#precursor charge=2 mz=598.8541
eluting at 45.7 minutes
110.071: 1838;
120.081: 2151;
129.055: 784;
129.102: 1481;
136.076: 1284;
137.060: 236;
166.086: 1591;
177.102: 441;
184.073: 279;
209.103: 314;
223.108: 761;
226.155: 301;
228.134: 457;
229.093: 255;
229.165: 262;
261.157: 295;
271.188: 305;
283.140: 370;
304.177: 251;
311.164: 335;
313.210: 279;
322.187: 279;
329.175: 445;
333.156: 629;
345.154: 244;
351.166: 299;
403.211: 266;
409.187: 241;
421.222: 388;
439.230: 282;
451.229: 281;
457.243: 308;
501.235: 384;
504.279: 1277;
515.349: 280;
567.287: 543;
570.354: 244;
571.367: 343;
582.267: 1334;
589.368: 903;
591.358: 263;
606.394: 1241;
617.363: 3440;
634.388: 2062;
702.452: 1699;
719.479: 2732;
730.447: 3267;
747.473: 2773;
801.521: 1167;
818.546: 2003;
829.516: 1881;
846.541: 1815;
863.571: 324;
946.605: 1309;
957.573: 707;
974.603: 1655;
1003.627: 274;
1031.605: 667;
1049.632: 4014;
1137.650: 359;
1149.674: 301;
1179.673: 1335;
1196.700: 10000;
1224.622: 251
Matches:
1) RRHALIVQGF (prob. 99%)
Modifications: none
Molecular formula: C54H89N19O12
Error: -0.1 ppm
Explained intensity: 64%
Bonds covered: 6 of 9
Protein match: General transcription factor 3C polypeptide 3 (GTF3C3, Q9Y5Q9)
Organism: Homo sapiens
Observed mass: 1195.694 Da
Labelled peaks:
110.071: imm H
120.081: imm F
166.086: y_1
223.108: y_2
313.210: b_2
322.187: int HAL
333.156: y_3-18
351.166: y_3
504.279: b_4-17
606.394: a_5
617.363: b_5-17
634.388: b_5
719.479: a_6
730.447: b_6-17
747.473: b_6
818.546: a_7
829.516: b_7-17
846.541: b_7
946.605: a_8
957.573: b_8-17
974.603: b_8
1196.700: prec

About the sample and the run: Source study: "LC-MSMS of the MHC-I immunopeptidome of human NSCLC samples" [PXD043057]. The sample derives from Homo sapiens. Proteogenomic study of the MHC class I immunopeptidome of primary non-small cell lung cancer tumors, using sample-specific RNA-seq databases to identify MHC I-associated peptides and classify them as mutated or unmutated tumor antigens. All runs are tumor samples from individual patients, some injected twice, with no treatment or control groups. Recorded for this sample: material: lung tumor tissue; clinical group: non-small cell lung carcinoma; extract: MHC class I immunoprecipitation (W6/32), eluted peptides. These are peptides measured without any protease digest. For these measurements the instrument was orbitrap.